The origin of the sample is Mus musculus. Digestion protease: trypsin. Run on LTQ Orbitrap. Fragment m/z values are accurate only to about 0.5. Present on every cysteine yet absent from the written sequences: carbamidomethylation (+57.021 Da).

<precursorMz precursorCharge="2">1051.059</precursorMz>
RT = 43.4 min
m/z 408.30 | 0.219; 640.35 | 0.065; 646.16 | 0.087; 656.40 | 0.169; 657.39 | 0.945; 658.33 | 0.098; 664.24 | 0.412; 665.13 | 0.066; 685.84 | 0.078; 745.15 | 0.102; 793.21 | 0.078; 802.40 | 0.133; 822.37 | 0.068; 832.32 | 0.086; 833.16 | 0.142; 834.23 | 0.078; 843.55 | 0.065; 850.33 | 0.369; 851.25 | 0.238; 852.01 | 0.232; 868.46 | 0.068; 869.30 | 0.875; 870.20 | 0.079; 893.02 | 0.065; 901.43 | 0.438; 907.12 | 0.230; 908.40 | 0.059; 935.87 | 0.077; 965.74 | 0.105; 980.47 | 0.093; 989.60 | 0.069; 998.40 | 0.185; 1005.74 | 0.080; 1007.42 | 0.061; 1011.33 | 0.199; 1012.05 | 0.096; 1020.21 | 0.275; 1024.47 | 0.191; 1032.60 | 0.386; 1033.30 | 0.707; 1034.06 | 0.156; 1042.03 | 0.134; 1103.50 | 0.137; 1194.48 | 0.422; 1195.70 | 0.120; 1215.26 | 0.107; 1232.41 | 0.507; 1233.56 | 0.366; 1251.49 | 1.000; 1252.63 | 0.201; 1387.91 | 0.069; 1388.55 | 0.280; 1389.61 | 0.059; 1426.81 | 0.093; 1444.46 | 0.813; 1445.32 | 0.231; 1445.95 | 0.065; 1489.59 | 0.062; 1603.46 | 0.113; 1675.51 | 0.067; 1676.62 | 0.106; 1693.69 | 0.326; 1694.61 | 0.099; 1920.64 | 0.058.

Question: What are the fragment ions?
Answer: 408.30 -> y(3) +NIR[Label:13C(6)]; 657.39 -> y(5) +K[Label:13C(6)]D; 869.30 -> y(7) +PD; 998.40 -> y(8) +E; 1194.48 -> y(10) +PV; 1251.49 -> y(11) +G; 1388.55 -> y(12) +H; 1489.59 -> y(13) +T; 745.15 -> y(13)^2; 802.40 -> y(14)^2 +N; 901.43 -> y(16)^2 +VV; 965.74 -> y(17)^2 +E; 850.33 -> b(8); 1103.50 -> b(11) +GPV; 1232.41 -> b(12) +E; 1444.46 -> b(14) +PD; 1693.69 -> b(16) +K[Label:13C(6)]D; 640.35 -> y(5)-NH3; 685.84 -> y(12)-H2O^2; 793.21 -> y(14)-H2O^2; 832.32 -> b(8)-H2O; 833.16 -> b(8)-NH3; 1676.62 -> b(16)-NH3; 822.37 -> a(8); 1042.03 -> prec-H2O^2; 658.33 -> y(5) M+1; 834.23 -> b(8)-NH3 M+1; 851.25 -> b(8) M+1; 870.20 -> y(7) M+1; 1233.56 -> b(12) M+1; 1252.63 -> y(11) M+1; 1389.61 -> y(12) M+1; 1445.32 -> b(14) M+1; 1694.61 -> b(16) M+1

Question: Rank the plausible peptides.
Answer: LGEVVNTHGPVEPDK[Label:13C(6)]DNIR[Label:13C(6)] (firm)